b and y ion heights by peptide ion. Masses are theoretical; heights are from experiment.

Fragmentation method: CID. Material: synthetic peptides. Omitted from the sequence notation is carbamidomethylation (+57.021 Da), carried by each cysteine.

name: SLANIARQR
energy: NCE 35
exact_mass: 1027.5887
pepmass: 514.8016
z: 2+
mass_to_charge: [175.1190, 201.1234, 265.6615, 272.1605, 303.1775, 322.2036, 363.7165, 379.2250, 386.2034, 414.7436, 427.7458, 459.2786, 471.2856, 499.2875, 530.3157, 570.3246, 643.3998, 726.4257, 757.4427, 828.4799, 854.4843]
i: [59, 73, 5, 27, 58, 18, 3, 33, 44, 94, 5, 15, 59, 100, 32, 5, 14, 58, 17, 18, 86]
annotation: ["y(1)", "b(2)", "y(4)++", "b(3)", "y(2)", "y(5)++", "b(7)++", "y(6)++", "b(4)", "y(7)++", "b(8)++", "y(3)", "y(8)++", "b(5)", "y(4)", "b(6)", "y(5)", "b(7)", "y(6)", "y(7)", "b(8)"]

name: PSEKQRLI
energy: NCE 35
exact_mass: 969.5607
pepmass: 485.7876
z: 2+
mass_to_charge: [185.0921, 221.6185, 245.1860, 285.6477, 314.1347, 329.2239, 363.6983, 393.7452, 401.2871, 420.2403, 437.2613, 442.2296, 529.3456, 570.2882, 657.4406, 726.3893, 786.4832, 839.4734, 873.5153]
i: [12, 2, 6, 2, 12, 10, 18, 16, 20, 71, 78, 100, 64, 5, 45, 4, 30, 10, 17]
annotation: ["b(2)", "b(4)++", "y(2)", "b(5)++", "b(3)", "y(5)++", "b(6)++", "y(6)++", "y(3)", "b(7)++", "y(7)++", "b(4)", "y(4)", "b(5)", "y(5)", "b(6)", "y(6)", "b(7)", "y(7)"]

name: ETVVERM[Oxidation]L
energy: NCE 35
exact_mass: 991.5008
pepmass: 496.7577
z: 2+
mass_to_charge: [231.0975, 279.1373, 330.1660, 332.1783, 381.7126, 429.2344, 431.2104, 435.2384, 558.2770, 564.2810, 663.3494, 714.3781, 762.4178, 861.4135]
i: [4, 6, 6, 9, 14, 6, 10, 54, 2, 100, 53, 3, 16, 2]
annotation: ["b(2)", "y(2)", "b(3)", "y(5)++", "y(6)++", "b(4)", "b(7)++", "y(3)", "b(5)", "y(4)", "y(5)", "b(6)", "y(6)", "b(7)"]

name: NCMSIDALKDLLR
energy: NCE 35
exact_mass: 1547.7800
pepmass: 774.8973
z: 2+
mass_to_charge: [275.0808, 288.2030, 379.2502, 401.2871, 406.1213, 414.7687, 472.2822, 493.1534, 516.3140, 517.2439, 572.3402, 574.7574, 606.2374, 631.2994, 637.8605, 644.4090, 687.8414, 717.8758, 721.2643, 757.4930, 792.3015, 828.5302, 905.3856, 943.5571, 1033.4805, 1056.6411, 1143.6732, 1148.5074, 1261.5916, 1274.7137, 1374.6755]
i: [12, 2, 1, 17, 10, 2, 2, 6, 20, 7, 5, 4, 2, 7, 16, 31, 2, 20, 15, 100, 3, 35, 6, 45, 2, 17, 35, 13, 2, 16, 5]
annotation: ["b(2)", "y(2)", "y(6)++", "y(3)", "b(3)", "y(7)++", "y(8)++", "b(4)", "y(4)", "b(9)++", "y(10)++", "b(10)++", "b(5)", "b(11)++", "y(11)++", "y(5)", "b(12)++", "y(12)++", "b(6)", "y(6)", "b(7)", "y(7)", "b(8)", "y(8)", "b(9)", "y(9)", "y(10)", "b(10)", "b(11)", "y(11)", "b(12)"]